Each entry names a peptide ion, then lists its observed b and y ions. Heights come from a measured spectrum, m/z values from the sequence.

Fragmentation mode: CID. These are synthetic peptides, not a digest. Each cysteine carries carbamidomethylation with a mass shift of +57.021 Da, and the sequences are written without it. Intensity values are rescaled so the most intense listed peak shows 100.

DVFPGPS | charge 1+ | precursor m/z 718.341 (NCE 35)
```
203.103(3) y2+
260.124(3) y3+
357.177(100) y4+
362.171(1) b3+
459.224(1) b4+
504.245(16) y5+
516.245(5) b5+
613.298(2) b6+
```

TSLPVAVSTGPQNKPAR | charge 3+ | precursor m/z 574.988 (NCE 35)
```
189.087(1) b2+
302.171(2) b3+
434.243(1) y8++
528.283(3) y10++
613.336(3) y12++
662.870(2) y13++
711.397(100) y14++
767.939(19) y15++
811.455(1) y16++
```

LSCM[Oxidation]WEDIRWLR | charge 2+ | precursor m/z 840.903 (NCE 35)
```
429.751(2) y6++
474.282(9) y3+
587.312(11) y8++
630.383(2) y4+
694.269(5) b5+
740.845(7) y10++
743.468(100) y5+
753.847(2) b11++
784.361(2) y11++
823.311(25) b6+
858.494(9) y6+
938.338(23) b7+
1207.523(2) b9+
1506.687(7) b11+
```

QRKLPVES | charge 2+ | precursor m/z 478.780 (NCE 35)
```
235.092(8) y2+
285.167(6) b2+
361.737(25) b6++
413.262(11) b3+
414.751(3) y7++
426.259(100) b7++
431.214(36) y4+
526.346(44) b4+
544.298(6) y5+
672.393(3) y6+
722.467(33) b6+
```